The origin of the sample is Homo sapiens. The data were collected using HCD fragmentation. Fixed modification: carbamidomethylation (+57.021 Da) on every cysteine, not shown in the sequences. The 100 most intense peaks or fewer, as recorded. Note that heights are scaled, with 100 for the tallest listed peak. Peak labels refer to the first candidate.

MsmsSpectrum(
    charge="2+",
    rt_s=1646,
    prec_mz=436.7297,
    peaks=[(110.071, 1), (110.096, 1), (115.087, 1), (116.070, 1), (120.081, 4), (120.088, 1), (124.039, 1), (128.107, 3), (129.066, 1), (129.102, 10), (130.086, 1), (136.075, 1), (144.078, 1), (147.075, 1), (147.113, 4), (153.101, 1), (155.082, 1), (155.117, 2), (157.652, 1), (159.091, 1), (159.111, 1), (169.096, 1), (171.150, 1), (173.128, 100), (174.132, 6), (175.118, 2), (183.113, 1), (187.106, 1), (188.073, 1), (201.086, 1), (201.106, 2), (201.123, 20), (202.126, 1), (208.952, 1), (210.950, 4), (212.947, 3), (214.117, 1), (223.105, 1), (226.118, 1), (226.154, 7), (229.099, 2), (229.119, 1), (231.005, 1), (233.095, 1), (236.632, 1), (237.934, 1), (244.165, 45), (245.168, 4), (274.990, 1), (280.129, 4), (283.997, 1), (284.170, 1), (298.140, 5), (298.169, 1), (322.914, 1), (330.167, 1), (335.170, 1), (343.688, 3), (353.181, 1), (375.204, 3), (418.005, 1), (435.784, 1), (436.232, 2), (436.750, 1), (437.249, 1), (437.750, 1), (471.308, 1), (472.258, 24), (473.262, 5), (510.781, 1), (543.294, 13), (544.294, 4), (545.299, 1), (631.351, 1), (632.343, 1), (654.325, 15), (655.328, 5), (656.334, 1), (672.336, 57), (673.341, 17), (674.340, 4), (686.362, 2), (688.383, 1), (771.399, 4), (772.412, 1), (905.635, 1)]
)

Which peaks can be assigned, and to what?
147.11,y1
244.17,y2
375.20,y3
472.26,y4
236.63,y4++
543.29,y5
672.34,y6
771.40,y7
201.12,b2
330.17,b3
129.10,y1-H2O
130.09,y1-NH3
226.15,y2-H2O
654.33,y6-H2O
183.11,b2-H2O
173.13,a2
169.10,internal AP
201.09,internal EA
201.11,internal PM-CO
229.10,internal PM
229.12,internal VE
280.13,internal EAP-H2O
298.14,internal EAP
174.13,a2 M+1
202.13,b2 M+1
245.17,y2 M+1
473.26,y4 M+1
544.29,y5 M+1
545.30,y5 M+2
655.33,y6-H2O M+1
656.33,y6-H2O M+2
673.34,y6 M+1
674.34,y6 M+2

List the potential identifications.
1. TVEAPMPK - 99%

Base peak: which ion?
The ion at m/z 173.128 is a2, corresponding to the first 2 residues (TV), charge 1+, minus CO.

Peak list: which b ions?
b2 and b3.

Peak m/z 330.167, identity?
At m/z 330.167 the ion is b3, which denotes the first 3 residues (TVE), charge 1+.

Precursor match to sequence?
The calculated m/z comes out at 436.7309, for an error of -2.9 ppm.